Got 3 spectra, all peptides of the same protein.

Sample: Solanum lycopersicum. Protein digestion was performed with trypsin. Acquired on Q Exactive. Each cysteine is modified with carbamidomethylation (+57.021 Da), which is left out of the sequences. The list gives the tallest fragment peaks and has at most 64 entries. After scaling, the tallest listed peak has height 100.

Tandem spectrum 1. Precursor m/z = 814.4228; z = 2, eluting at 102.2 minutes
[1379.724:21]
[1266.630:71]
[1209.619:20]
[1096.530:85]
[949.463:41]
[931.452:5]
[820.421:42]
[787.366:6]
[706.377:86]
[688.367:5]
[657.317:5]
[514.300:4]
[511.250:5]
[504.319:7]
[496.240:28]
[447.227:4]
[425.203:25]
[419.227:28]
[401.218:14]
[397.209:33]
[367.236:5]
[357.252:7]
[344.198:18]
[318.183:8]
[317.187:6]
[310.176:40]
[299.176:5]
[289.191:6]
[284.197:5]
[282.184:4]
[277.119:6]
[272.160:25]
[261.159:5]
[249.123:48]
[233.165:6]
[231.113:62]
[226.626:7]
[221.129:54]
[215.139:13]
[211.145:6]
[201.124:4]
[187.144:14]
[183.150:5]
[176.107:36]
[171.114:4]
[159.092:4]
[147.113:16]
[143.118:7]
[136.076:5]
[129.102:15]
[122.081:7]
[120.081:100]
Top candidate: FTLGLFENPLADYK [99%]
Assignments:
imm F: 120.081
y1-H2O: 129.102
imm Y: 136.076
internal LG-CO: 143.118
y1: 147.113
internal LG: 171.114
internal PL-CO: 183.150
internal TL-CO: 187.144
internal PL: 211.145
internal TL: 215.139
a2: 221.129
b2-H2O: 231.113
internal LF-CO: 233.165
b2: 249.123
internal LF: 261.159
internal TLG: 272.160
internal FE: 277.119
internal LGL: 284.197
y2: 310.176
internal GLF: 318.183
b3-H2O: 344.198
internal PLAD: 397.209
b4-H2O: 401.218
b4: 419.227
y3: 425.203
internal GLFE: 447.227
y4: 496.240
b5-H2O: 514.300
y6-H2O: 688.367
y6: 706.377
y7: 820.421
y8-H2O: 931.452
y8: 949.463
y9: 1096.530
y10: 1209.619
y11: 1266.630
y12: 1379.724

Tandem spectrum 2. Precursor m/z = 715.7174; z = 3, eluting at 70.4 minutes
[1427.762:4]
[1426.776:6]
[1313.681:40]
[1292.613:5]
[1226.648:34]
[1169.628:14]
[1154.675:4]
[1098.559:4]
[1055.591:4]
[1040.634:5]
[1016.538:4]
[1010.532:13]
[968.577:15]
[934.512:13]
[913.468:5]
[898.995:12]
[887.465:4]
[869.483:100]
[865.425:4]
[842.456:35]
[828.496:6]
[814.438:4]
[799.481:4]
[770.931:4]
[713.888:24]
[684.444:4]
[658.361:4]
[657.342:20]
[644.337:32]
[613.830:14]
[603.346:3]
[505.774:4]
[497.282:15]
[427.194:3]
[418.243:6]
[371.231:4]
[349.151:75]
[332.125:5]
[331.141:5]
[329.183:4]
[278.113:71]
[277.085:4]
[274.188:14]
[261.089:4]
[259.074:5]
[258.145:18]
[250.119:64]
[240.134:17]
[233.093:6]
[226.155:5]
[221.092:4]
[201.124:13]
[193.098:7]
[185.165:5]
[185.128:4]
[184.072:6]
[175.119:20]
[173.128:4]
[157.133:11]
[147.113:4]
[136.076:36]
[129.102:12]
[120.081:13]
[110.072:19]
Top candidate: NYAIGSLLSGGGSVPKPEATAR [99%]
Assignments:
imm Y: 136.076
internal AI-CO: 157.133
internal SL-CO: 173.128
y1: 175.119
internal AI: 185.128
internal SL: 201.124
internal PK: 226.155
internal IGS-H2O: 240.134
a2: 250.119
internal IGS: 258.145
b2-NH3: 261.089
b2: 278.113
internal AIGS: 329.183
b3-H2O: 331.141
b3-NH3: 332.125
b3: 349.151
internal IGSL: 371.231
y4: 418.243
y13++: 613.830
y6: 644.337
y14++: 657.342
y15++: 713.888
b8-H2O: 814.438
y18++: 842.456
y8: 869.483
y19++: 898.995
y20++: 934.512
y10: 1055.591
y12: 1169.628
y13: 1226.648
y14: 1313.681
y15: 1426.776

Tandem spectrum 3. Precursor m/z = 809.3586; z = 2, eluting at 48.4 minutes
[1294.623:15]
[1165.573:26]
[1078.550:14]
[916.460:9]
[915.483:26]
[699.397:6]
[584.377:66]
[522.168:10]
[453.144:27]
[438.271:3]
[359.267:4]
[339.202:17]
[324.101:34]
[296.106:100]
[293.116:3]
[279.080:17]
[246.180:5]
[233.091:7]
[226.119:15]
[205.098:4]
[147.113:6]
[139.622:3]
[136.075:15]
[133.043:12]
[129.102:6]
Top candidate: CYESYSEDPQIVK [99%]
Assignments:
y1-H2O: 129.102
a1: 133.043
imm Y: 136.075
y1: 147.113
internal PQ: 226.119
y2: 246.180
internal YE: 293.116
a2: 296.106
b2: 324.101
internal PQI: 339.202
y3: 359.267
internal PQIV: 438.271
b3: 453.144
b4-H2O: 522.168
y5: 584.377
y6: 699.397
y8: 915.483
y9: 1078.550
y10: 1165.573
y11: 1294.623

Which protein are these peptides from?
Uncharacterized protein (A0A3Q7J0Q3).

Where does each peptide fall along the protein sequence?
NYAIGSLLSGGGSVPKPEATAR (52-73), CYESYSEDPQIVK (131-143), FTLGLFENPLADYK (325-338).

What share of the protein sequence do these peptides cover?
Coverage: 49 of 576 residues, 9%.